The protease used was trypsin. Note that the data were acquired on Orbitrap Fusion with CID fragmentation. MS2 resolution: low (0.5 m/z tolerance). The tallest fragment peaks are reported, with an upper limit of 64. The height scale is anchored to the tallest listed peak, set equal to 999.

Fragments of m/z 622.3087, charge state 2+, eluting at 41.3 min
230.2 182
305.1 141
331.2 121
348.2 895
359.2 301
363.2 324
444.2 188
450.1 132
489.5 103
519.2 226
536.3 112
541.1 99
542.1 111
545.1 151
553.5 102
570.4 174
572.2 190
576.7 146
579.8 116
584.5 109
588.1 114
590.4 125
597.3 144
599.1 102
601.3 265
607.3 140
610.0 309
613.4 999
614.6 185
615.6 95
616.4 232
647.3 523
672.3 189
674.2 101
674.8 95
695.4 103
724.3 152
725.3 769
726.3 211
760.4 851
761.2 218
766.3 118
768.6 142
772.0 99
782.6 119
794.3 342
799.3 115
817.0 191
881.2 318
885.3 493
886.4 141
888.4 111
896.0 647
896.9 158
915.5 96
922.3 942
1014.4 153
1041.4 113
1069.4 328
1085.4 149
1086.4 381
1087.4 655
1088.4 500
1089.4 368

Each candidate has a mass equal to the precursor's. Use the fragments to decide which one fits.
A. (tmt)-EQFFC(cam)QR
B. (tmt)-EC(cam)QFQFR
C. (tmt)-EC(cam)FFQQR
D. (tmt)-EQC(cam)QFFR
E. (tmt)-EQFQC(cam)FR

(B)
A count of matched b and y ions gives 4 for A, 11 for B, 6 for C, 6 for D and 5 for E.

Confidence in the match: 99%
Assignments: 305.1 = y2-NH3, 331.2 = a1, 359.2 = b1, 363.2 = y5²⁺, 450.1 = y3, 519.2 = b2, 597.3 = y4, 613.4 = precursor-H2O²⁺, 647.3 = b3, 725.3 = y5, 726.3 = y5 iso1, 766.3 = a4, 794.3 = b4, 885.3 = y6, 886.4 = y6 iso1, 922.3 = b5, 1069.4 = b6